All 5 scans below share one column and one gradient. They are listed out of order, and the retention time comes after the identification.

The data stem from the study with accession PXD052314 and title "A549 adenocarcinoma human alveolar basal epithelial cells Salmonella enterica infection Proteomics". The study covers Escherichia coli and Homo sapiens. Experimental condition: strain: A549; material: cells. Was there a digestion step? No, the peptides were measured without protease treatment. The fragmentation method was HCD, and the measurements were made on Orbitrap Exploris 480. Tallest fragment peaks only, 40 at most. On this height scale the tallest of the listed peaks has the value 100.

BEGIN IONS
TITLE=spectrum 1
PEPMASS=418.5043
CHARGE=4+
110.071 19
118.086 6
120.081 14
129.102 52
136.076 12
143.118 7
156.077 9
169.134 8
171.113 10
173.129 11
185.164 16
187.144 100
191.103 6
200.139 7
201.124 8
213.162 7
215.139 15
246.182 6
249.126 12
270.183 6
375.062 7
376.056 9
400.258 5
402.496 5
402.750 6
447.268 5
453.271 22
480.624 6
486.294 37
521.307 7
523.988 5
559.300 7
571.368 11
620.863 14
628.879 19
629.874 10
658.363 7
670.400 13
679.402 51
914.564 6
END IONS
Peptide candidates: {"TLVTDKVKKHFQKV": "99%"}
What each peak is: y1+ (118.09), y2+ (246.18), y4+ (521.31), y5+ (658.36), y7+ (914.56), y9++ (571.37), y10++ (628.88), y11++ (679.40), y11+++ (453.27), y12+++ (486.29), y13+++ (523.99), b2+ (215.14), y11-H2O++ (670.40), a2+ (187.14), int. VT-CO (173.13), int. LV-CO (185.16), int. VT (201.12), int. LV (213.16), immonium H (110.07), immonium F (120.08)
RT (min): 29.7

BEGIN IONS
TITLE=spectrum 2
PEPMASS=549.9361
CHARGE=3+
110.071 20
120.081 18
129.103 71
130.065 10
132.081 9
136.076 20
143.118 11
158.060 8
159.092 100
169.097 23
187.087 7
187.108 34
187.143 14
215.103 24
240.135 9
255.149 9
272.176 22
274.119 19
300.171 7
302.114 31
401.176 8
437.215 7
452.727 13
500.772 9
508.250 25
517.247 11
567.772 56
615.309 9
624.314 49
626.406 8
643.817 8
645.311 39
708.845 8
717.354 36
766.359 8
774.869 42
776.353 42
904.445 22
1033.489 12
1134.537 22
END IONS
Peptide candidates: {"VDWLTEKMHARDF": "99%"}
What each peak is: y3+ (437.22), y4+ (508.25), y5+ (645.31), y6+ (776.35), y7+ (904.45), y7++ (452.73), y8+ (1033.49), y8++ (517.25), y9+ (1134.54), y9++ (567.77), y10++ (624.31), y11++ (717.35), y12++ (774.87), b2+ (215.10), b5+ (615.31), y11-NH3++ (708.85), y12-NH3++ (766.36), a2+ (187.11), int. WL-CO (272.18), int. DW-CO (274.12), int. WL (300.17), int. DW (302.11), immonium H (110.07), immonium F (120.08), immonium W (159.09)
RT (min): 55.1

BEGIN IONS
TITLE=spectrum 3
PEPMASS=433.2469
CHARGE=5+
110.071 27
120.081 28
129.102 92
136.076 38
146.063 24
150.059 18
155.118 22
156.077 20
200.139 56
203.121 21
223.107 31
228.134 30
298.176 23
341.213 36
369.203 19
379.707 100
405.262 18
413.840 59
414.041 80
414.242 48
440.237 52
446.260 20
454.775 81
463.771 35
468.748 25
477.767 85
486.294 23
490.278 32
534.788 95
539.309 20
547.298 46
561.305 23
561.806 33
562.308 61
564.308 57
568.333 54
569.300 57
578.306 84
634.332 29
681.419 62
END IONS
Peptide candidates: {"RGQPRYPVNSVNILKAHGR": "99%"}
What each peak is: y3+ (369.20), y4+ (440.24), y5+ (568.33), y6+ (681.42), y6++ (341.21), y8++ (454.78), b5++ (298.18), b6++ (379.71), b8++ (477.77), b9++ (534.79), b10++ (578.31), y8-NH3++ (446.26), y10-NH3++ (539.31), b10-H2O++ (569.30), int. KA (200.14), int. NI (228.13), immonium H (110.07), immonium Y (136.08)
RT (min): 35.1

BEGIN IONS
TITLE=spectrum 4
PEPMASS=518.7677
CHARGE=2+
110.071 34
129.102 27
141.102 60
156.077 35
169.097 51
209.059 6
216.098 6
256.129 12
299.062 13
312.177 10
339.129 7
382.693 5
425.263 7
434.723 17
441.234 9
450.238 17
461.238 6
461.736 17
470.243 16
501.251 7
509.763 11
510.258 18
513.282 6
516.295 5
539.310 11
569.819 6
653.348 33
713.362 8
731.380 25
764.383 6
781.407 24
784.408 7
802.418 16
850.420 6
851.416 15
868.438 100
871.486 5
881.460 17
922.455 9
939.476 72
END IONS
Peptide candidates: {"PASQNNLRH": "99%"}
What each peak is: y1+ (156.08), y2+ (312.18), y3+ (425.26), y4+ (539.31), y5+ (653.35), y6+ (781.41), y7+ (868.44), y7++ (434.72), y8+ (939.48), y8++ (470.24), b2+ (169.10), b3+ (256.13), b8+ (881.46), b8++ (441.23), y6-NH3+ (764.38), y6-NH3++ (382.69), y7-NH3+ (851.42), y8-NH3+ (922.46), y8-H2O++ (461.24), a2+ (141.10), p-H2O++ (509.76), p-NH3++ (510.26), int. SQ (216.10), immonium H (110.07)
RT (min): 20.3

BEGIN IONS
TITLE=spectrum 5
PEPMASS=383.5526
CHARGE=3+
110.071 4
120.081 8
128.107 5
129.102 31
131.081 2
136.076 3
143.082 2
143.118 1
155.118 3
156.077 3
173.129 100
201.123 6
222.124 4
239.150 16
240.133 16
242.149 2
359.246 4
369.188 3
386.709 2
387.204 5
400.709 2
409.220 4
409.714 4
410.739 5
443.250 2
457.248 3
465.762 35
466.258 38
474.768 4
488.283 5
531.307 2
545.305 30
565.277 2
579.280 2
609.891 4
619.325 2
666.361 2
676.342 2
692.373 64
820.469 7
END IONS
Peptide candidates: {"SIQKFGERAL": "99%"}
What each peak is: y4+ (488.28), y5+ (545.31), y6+ (692.37), y7+ (820.47), y7++ (410.74), y8++ (474.77), y9++ (531.31), b2+ (201.12), y8-H2O++ (465.76), y8-NH3++ (466.26), a2+ (173.13), int. IQ (242.15), immonium F (120.08)
RT (min): 35.7